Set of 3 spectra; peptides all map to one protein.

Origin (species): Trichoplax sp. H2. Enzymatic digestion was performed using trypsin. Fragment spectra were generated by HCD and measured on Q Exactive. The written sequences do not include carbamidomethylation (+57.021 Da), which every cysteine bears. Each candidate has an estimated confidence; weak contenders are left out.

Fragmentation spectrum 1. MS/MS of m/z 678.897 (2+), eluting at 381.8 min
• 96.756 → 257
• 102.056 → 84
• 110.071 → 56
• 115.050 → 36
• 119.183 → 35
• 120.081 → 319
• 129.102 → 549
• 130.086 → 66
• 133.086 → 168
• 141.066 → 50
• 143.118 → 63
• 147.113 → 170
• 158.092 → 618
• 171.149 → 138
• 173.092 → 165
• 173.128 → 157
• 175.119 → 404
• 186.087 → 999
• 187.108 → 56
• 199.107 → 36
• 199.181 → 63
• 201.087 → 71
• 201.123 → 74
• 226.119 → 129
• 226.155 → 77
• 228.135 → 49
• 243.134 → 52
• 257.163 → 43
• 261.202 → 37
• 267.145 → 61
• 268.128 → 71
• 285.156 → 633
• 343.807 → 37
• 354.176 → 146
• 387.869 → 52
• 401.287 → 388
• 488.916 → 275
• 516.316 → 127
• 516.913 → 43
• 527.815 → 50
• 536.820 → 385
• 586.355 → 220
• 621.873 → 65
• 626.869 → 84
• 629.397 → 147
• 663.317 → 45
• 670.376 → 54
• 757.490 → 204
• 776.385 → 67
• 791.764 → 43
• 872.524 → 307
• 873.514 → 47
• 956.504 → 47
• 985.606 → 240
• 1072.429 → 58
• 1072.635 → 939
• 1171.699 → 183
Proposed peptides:
* NAVSLDKLDLLR (99%)
Fragment annotation:
* 175.119 = y_1
* 401.287 = y_3
* 516.316 = y_4
* 629.397 = y_5
* 757.490 = y_6
* 872.524 = y_7
* 985.606 = y_8
* 1072.635 = y_9
* 536.820 = y_9 2+
* 1171.699 = y_10
* 586.355 = y_10 2+
* 621.873 = y_11 2+
* 186.087 = b_2
* 285.156 = b_3
* 956.504 = b_9
* 527.815 = y_9-H2O 2+
* 267.145 = b_3-H2O
* 268.128 = b_3-NH3
* 354.176 = b_4-H2O
* 158.092 = a_2
* 257.163 = a_3
* 670.376 = prec-NH3 2+
* 173.128 = int SL-CO
* 187.108 = int VS
* 201.123 = int SL

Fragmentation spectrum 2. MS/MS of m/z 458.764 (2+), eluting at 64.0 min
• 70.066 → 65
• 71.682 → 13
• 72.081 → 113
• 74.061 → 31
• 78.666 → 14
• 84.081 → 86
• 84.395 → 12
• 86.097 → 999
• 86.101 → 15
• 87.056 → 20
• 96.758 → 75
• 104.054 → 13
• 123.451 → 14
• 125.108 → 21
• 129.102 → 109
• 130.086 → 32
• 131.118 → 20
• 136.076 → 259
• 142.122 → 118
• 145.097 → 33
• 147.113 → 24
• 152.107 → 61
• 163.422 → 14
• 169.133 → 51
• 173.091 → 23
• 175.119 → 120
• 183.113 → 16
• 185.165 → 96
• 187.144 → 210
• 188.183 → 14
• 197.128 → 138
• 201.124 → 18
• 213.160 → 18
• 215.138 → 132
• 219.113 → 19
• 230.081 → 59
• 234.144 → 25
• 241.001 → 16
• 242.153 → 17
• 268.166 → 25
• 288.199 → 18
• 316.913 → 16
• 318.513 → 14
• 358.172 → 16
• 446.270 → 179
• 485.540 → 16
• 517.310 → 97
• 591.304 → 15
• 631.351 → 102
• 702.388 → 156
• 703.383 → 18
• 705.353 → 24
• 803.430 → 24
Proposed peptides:
* LTANAGTLR (99%)
Fragment annotation:
* 175.119 = y_1
* 288.199 = y_2
* 446.270 = y_4
* 517.310 = y_5
* 631.351 = y_6
* 702.388 = y_7
* 803.430 = y_8
* 215.138 = b_2
* 197.128 = b_2-H2O
* 268.166 = b_3-H2O
* 187.144 = a_2
* 145.097 = int TA-CO
* 173.091 = int TA
* 358.172 = int TANA
* 74.061 = imm T
* 86.097 = imm L/I
* 87.056 = imm N

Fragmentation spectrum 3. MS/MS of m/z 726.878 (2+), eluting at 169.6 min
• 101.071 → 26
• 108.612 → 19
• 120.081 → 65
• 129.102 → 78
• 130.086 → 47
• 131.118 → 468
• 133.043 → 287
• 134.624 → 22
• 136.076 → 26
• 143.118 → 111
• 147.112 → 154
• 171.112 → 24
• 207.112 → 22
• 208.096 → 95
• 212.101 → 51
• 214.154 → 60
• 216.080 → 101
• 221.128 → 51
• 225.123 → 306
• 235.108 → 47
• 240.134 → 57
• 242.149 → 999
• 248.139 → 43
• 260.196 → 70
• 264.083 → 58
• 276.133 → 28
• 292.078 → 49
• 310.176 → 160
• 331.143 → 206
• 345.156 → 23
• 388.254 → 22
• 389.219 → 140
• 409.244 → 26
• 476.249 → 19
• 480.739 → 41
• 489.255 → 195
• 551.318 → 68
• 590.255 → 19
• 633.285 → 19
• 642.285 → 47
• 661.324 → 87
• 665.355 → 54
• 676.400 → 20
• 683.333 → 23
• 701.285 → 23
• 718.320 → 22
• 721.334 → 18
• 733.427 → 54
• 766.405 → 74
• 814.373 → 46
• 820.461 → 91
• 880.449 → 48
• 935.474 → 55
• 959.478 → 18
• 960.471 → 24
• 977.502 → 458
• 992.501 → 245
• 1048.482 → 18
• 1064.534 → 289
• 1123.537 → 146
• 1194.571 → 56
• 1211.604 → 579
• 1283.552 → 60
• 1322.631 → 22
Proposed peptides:
* IQFSPNTNYQIK (99%)
Fragment annotation:
* 147.112 = y_1
* 260.196 = y_2
* 388.254 = y_3
* 551.318 = y_4
* 665.355 = y_5
* 766.405 = y_6
* 880.449 = y_7
* 977.502 = y_8
* 489.255 = y_8 2+
* 1064.534 = y_9
* 1211.604 = y_10
* 242.149 = b_2
* 389.219 = b_3
* 476.249 = b_4
* 129.102 = y_1-H2O
* 130.086 = y_1-NH3
* 960.471 = y_8-NH3
* 480.739 = y_8-NH3 2+
* 1194.571 = y_10-NH3
* 1322.631 = y_11-NH3
* 661.324 = y_11-H2O 2+
* 225.123 = b_2-NH3
* 214.154 = a_2
* 207.112 = int FS-CO
* 212.101 = int PN
* 235.108 = int FS
* 248.139 = int QF-CO
* 276.133 = int QF
* 590.255 = int PNTNY
* 101.071 = imm Q
* 120.081 = imm F
* 136.076 = imm Y
Looks chimeric with: GICMGDSGGPLVYK (2+, m/z 727.34): b_2 171.112, y_2 310.176, b_3 331.143, y_3 409.244, y_6 676.400, y_7 733.427, y_9 935.474, y_10 992.501, y_11 1123.537

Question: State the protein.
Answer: MAM domain-containing protein (TRIADDRAFT_64188, B3S5U0, Trichoplax adhaerens).